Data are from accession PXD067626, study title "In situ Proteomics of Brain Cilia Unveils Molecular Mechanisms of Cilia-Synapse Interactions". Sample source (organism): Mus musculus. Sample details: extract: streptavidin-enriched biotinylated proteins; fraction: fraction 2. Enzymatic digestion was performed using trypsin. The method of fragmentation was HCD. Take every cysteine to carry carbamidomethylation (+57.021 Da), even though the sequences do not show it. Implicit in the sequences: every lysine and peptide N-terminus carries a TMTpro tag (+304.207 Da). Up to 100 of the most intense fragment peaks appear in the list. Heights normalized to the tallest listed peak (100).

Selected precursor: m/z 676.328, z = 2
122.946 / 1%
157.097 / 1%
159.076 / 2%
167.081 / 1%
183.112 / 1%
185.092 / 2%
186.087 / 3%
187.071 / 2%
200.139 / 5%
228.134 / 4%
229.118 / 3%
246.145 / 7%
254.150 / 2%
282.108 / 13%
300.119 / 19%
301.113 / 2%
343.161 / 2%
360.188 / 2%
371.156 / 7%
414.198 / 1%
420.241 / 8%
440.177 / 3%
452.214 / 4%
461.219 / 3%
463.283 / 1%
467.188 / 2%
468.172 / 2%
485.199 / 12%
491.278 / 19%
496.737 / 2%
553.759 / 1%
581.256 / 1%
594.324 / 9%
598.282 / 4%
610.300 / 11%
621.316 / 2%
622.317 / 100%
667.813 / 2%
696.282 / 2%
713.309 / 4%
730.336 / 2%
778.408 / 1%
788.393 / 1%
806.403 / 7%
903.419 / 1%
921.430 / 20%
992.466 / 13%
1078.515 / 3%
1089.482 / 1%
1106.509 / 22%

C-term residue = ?
That is asparagine (N).

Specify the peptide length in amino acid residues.
Its length is 10 residues.

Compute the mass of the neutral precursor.
1350.641 Da; that is (m/z − 1.00728) times 2.

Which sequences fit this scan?
DAMPSDANLN, probability 99%

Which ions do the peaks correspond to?
157.097: int. PS-CO
159.076: int. DA-CO
167.081: int. PS-H2O
185.092: int. PS
186.087: int. AN
187.071: int. DA
228.134: y2-H2O
229.118: y2-NH3
246.145: y2
282.108: int. PSD-H2O
300.119: int. PSD
301.113: int. DAN
343.161: y3-NH3
360.188: y3
371.156: int. PSDA
414.198: y4-NH3
420.241: b1
463.283: a2
485.199: int. PSDAN
491.278: b2
594.324: a3
598.282: int. PSDANL
622.317: b3
667.813: prec-NH3++
713.309: y7-NH3
730.336: y7
778.408: a5
788.393: b5-H2O
806.403: b5
903.419: b6-H2O
921.430: b6
992.466: b7
1078.515: a8
1089.482: b8-NH3
1106.509: b8

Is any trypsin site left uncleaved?
Missed cleavages: none.

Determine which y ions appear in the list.
y2, y3 and y7.

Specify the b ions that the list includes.
b1, b2, b3, b5, b6, b7 and b8.

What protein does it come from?
Protein phosphatase 3 catalytic subunit alpha (Ppp3ca, P63328), residues 488 to 497.